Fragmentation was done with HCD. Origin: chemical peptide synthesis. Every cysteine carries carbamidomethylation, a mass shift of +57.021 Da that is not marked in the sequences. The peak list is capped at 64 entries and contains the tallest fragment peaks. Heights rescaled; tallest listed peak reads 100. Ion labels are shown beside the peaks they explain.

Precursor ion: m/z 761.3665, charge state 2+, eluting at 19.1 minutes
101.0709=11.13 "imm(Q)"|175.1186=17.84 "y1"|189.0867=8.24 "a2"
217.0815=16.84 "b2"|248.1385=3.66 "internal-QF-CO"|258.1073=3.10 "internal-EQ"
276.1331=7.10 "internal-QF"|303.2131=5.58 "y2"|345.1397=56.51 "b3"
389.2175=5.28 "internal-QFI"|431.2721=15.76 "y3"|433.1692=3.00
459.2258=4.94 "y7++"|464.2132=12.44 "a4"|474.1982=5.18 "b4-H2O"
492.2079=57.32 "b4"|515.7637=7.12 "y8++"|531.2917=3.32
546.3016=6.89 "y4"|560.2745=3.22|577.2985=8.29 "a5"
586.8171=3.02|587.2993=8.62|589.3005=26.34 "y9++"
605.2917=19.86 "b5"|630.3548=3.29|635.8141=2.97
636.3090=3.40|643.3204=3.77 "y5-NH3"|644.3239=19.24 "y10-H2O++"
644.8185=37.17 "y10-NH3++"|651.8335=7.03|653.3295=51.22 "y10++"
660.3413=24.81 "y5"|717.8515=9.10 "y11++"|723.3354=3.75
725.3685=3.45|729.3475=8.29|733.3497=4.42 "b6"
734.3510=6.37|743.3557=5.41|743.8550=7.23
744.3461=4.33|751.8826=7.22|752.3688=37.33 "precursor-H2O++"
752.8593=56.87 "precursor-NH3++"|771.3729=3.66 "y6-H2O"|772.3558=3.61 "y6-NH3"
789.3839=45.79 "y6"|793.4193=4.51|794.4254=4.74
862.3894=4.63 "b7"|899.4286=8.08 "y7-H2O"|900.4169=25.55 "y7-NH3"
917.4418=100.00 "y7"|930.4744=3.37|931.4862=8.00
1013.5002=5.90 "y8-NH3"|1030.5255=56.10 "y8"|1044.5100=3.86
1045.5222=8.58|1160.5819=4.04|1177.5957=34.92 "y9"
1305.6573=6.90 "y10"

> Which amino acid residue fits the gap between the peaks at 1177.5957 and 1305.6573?
The gap equals 128.0616 and corresponds to glutamine (Q), which has a residue mass of 128.0586.

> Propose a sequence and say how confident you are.
SEQFIQENDQKR
Probability: 0.99